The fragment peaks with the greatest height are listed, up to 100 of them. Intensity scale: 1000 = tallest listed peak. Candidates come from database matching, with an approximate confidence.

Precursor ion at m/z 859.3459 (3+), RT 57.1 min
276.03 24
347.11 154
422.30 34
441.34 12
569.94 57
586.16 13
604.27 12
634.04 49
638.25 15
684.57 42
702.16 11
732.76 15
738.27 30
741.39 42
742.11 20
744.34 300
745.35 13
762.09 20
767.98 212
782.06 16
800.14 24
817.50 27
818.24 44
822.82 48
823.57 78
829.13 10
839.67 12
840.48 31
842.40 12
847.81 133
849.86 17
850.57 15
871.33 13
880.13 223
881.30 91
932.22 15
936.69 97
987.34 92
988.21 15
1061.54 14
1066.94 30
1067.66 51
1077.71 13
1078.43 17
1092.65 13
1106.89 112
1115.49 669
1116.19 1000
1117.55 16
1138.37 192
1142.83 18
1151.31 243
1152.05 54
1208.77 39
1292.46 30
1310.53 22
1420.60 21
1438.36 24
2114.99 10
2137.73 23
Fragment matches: {"y3 +C[Carbamidomethyl]SR": 422.30, "y7": 881.30, "y9 +PC[Carbamidomethyl]": 1138.37, "y9++": 569.94, "y10++ +K": 634.04, "y11++ +T": 684.57, "y12++ +N": 741.39, "y13++ +Y": 822.82, "y14++ +N": 880.13, "y15++ +L": 936.69, "y16++ +T": 987.34, "y17++ +C[Carbamidomethyl]": 1066.94, "y18++ +P": 1115.49, "y18+++": 744.34, "y19++ +A": 1151.31, "y19+++": 767.98, "y20++ +D": 1208.77, "b2 +C[Carbamidomethyl]D": 276.03, "b3 +A": 347.11, "b7": 818.24, "b11": 1310.53, "b11-H2O": 1292.46, "b12-H2O": 1420.60, "b18-NH3": 2137.73, "y18-NH3++ or y18-H2O++": 1106.89}
Best candidate: C[Carbamidomethyl]DAPC[Carbamidomethyl]TLNYNTKPC[Carbamidomethyl]PSC[Carbamidomethyl]DC[Carbamidomethyl]SR
How sure: 0.99
Modifications: carbamidomethylation on C1, carbamidomethylation on C5, carbamidomethylation on C14, carbamidomethylation on C17 and carbamidomethylation on C19
Molecular formula: C100H158N32O38S5
Monoisotopic mass: 2575.0018 Da
Precursor error: +5.4 ppm
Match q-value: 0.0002
Protein match: DUF4817 domain-containing protein (WN55_06996, A0A8X7BK93)
Taxon: Trichonephila clavipes
Order not shown by the fragments: P13-C14, P15-D18, C19-R21

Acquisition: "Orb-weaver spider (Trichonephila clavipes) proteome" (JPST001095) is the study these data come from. Organism: Trichonephila clavipes. Sample details: material: dragline silk. The peptides come from proteins digested with trypsin. These spectra were measured on LTQ Orbitrap. Fragments were measured at unit resolution, so match them within 0.5 m/z.